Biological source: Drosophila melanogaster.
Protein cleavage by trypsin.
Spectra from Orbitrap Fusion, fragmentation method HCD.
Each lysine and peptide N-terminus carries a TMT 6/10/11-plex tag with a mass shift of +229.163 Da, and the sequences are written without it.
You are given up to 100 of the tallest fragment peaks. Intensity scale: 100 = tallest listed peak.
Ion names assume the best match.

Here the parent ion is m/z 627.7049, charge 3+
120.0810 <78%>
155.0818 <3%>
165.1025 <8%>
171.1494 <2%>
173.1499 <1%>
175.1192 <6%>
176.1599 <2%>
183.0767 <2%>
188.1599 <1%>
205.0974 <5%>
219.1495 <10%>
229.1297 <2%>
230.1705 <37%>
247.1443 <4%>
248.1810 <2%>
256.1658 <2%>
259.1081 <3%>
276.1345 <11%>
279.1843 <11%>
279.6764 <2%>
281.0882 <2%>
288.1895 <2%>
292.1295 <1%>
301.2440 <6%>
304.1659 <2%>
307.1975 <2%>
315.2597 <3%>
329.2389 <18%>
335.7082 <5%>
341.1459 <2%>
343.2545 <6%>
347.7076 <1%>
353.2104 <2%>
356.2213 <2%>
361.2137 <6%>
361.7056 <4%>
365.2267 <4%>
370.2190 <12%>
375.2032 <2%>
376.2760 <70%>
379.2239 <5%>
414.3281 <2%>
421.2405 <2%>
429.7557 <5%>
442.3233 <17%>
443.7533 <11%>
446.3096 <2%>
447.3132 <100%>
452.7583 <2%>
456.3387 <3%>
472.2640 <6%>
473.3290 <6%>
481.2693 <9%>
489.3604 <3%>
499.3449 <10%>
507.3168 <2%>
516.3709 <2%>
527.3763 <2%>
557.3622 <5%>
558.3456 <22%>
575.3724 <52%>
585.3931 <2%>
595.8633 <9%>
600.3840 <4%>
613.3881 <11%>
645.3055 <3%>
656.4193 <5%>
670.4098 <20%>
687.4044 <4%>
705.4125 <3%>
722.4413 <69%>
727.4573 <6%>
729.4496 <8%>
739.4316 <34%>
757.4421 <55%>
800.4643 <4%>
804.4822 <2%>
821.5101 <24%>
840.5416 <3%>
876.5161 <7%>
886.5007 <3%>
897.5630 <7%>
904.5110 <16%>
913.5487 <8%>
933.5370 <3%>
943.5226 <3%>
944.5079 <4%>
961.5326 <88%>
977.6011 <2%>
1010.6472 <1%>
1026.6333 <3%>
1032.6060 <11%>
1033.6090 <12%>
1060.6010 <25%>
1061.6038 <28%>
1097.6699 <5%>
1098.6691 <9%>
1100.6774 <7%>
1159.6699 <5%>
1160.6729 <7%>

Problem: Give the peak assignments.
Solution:
447.31: y2
961.53: b8
120.08: F immonium
376.28: y1
722.44: y4
757.44: b6
575.37: y3
230.17: cleaved tag
739.43: b6-H2O
1061.60: b9 iso1
1060.60: b9
821.51: y5
558.35: y3-NH3
670.41: b5
329.24: b1
442.32: b2
904.51: b7
1033.61: a9 iso1
1032.61: a9
613.39: b4
276.13: internal FQ
219.15: internal VF-CO
499.34: b3
729.45: a6
1160.67: b10 iso1
876.52: a7
301.24: a1
1159.67: b10
557.36: y3-H2O
205.10: internal FG
944.51: b8-NH3
247.14: internal VF
886.50: b7-H2O
705.41: y4-NH3
943.52: b8-H2O
933.54: a8
977.60: y7
353.21: y4-NH3²⁺
279.68: y3-NH3²⁺
304.17: internal FGV
256.17: internal GVV
585.39: a4
804.48: y5-NH3
288.19: y3²⁺
414.33: a2
375.20: internal VFQ
292.13: internal GSF

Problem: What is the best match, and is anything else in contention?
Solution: VIGNGSFGVVFQAK (near certain)
Probable co-eluting peptide: LLAEAIGLAR/2 at m/z 628.40, with y1 175.12, b2 456.34, b3 527.38, y6 600.38, b4 656.42, b5 727.46, y8 800.46, b6 840.54, b7 897.56, y9 913.55, b8 1010.65